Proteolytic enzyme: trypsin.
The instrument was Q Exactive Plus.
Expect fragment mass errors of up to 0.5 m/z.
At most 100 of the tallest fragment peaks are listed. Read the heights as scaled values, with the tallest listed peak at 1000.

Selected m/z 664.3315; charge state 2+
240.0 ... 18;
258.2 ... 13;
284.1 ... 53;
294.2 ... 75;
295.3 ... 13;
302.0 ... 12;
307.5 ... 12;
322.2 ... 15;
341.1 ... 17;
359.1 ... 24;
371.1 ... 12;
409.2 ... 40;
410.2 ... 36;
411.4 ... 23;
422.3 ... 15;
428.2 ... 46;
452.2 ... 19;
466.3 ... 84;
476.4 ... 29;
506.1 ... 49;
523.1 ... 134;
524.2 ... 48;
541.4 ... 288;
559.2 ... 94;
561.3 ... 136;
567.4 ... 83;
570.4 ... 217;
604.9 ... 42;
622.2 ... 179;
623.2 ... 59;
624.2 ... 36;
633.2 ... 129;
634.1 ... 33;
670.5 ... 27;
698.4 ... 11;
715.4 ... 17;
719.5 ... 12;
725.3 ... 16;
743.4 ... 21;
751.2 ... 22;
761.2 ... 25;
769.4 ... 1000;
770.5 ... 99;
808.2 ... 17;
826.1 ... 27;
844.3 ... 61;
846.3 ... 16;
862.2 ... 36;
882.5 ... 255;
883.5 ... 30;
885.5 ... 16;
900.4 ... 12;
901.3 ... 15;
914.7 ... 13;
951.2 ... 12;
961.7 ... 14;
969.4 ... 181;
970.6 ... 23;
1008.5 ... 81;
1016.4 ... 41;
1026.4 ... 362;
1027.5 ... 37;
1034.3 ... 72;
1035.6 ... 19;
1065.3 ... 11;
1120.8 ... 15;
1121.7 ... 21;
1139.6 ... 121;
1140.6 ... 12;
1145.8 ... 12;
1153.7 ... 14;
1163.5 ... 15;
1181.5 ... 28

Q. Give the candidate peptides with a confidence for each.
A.
1. TSLGSIVCTGDFK (confidence 0.99)

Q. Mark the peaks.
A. 769.4 is y7; 1026.4 is y10; 541.4 is b6-H2O; 882.5 is y8; 570.4 is y11++; 969.4 is y9; 561.3 is y11-H2O++; 1139.6 is y11; 770.5 is y7 isotope; 559.2 is b6; 466.3 is y4; 567.4 is y5; 1008.5 is y10-H2O; 294.2 is y2; 1034.3 is b11; 844.3 is b9-H2O; 284.1 is b3-H2O; 428.2 is b5-H2O; 1016.4 is b11-H2O; 409.2 is y3; 1027.5 is y10 isotope; 883.5 is y8 isotope; 1181.5 is b12; 359.1 is b4; 970.6 is y9 isotope; 743.4 is b8-H2O; 1140.6 is y11 isotope

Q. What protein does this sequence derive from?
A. Ribonuclease J2 (rnjB, O31760), residues 154 to 166.